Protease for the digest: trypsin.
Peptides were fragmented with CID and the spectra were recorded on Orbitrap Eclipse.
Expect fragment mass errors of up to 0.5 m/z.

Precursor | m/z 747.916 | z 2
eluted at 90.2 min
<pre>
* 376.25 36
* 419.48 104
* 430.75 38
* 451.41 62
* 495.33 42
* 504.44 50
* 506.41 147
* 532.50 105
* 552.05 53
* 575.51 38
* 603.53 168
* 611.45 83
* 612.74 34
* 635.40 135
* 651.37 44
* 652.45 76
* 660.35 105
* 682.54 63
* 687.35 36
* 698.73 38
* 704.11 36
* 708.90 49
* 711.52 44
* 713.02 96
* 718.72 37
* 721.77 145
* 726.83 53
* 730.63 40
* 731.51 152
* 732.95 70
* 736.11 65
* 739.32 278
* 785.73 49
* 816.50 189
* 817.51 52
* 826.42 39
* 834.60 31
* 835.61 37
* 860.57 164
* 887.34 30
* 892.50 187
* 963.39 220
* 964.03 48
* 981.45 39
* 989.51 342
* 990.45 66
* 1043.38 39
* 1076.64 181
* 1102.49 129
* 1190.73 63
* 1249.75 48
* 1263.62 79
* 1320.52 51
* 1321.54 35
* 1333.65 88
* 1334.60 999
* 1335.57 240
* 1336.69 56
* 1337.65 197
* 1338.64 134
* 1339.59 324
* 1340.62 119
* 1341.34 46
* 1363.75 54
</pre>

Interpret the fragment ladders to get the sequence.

The neutral mass calculated from the precursor m/z 747.916 and charge 2+ is 1493.817 Da.

Reading from the C-terminal end, the y series starts at water plus a proton (19.018):
y? 506.41: +487.39 = a gap, left open
y? 635.40: +128.99 = E
y? 835.61: +200.21 = a gap that could be A + E, or L/I + S, or T + V
y? 892.50: +56.89 = G
y? 963.39: +70.89 = A
y? 1076.64: +113.25 = L/I
Taking the last y ion from MH+ leaves 418.18 = N with the terminal +304.21

Starting from a proton (1.007), the b series reads from the N-terminus:
b1 419.48: +418.47 = N with the terminal +304.21
b2 532.50: +113.02 = L/I
b3 603.53: +71.03 = A
b4 660.35: +56.82 = G
b5 731.51: +71.16 = A
b6 860.57: +129.06 = E
b7 989.51: +128.94 = E
b8 1102.49: +112.98 = L/I
b9 1249.75: +147.26 = F
From the last b ion to the whole peptide (MH+ - H2O): 227.06 = a gap that could be A + R, or L/I + N, or Q + V

So far the sequence reads (tmtpro)-NLAGAEELF<gap 227.06>, with masses in place of the unread parts. L = Leu or Ile.

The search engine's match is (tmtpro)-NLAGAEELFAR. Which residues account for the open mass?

227.06: AR, 227.138 by calculation
The peptide's calculated mass is 1493.816 Da.

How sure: confident
Fragment annotation:
| m/z | ion |
|---|---|
| 376.25 | y3-NH3 |
| 419.48 | b1 |
| 504.44 | a2 |
| 506.41 | y4 |
| 532.50 | b2 |
| 575.51 | a3 |
| 603.53 | b3 |
| 635.40 | y5 |
| 660.35 | b4 |
| 731.51 | b5 |
| 835.61 | y7 |
| 860.57 | b6 |
| 892.50 | y8 |
| 963.39 | y9 |
| 989.51 | b7 |
| 990.45 | b7 isotope |
| 1076.64 | y10 |
| 1102.49 | b8 |
| 1249.75 | b9 |